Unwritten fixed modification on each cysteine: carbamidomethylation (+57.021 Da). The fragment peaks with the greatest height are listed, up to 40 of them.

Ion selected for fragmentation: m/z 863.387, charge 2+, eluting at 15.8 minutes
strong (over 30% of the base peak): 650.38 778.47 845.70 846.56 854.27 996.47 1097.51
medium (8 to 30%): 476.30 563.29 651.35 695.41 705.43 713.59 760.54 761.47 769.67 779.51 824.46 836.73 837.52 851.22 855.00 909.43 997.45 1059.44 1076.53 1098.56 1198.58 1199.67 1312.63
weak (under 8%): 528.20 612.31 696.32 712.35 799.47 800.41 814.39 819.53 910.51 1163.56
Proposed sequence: VAENNTTSMQSSGNTGK
How sure: near certain
Modifications: none; Theoretical neutral mass: 1724.7635 Da; Observed mass: 1724.759 Da; Residues the ladder does not order: V1-N4, G13-K17
What each peak is: 996.47 y10 | 650.38 y7 | 778.47 y8 | 1097.51 y11 | 854.27 precursor-H2O^2+ | 909.43 y9 | 1198.58 y12 | 563.29 y6 | 997.45 y10 M+1 | 1098.56 y11 M+1 | 476.30 y5 | 761.47 y8-NH3 | 1076.53 b10 | 651.35 y7 M+1 | 779.51 y8 M+1 | 1199.67 y12 M+1 | 1312.63 y13 | 1059.44 b10-NH3 | 528.20 b5 | 712.35 b7-H2O | 910.51 y9 M+1 | 612.31 b6-NH3 | 800.41 b8-NH3 | 799.47 b8-H2O | 1163.56 b11

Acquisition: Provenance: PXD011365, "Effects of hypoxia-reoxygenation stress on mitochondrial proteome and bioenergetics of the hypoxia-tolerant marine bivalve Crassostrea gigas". Biological source: Magallana gigas. Recorded for this sample: material: gill mitochondria; extract: phosphoprotein-enriched mitochondrial proteins. Protein cleavage by trypsin. The experiment used CID for fragmentation. Low-resolution MS/MS; allow 0.5 m/z on fragment masses.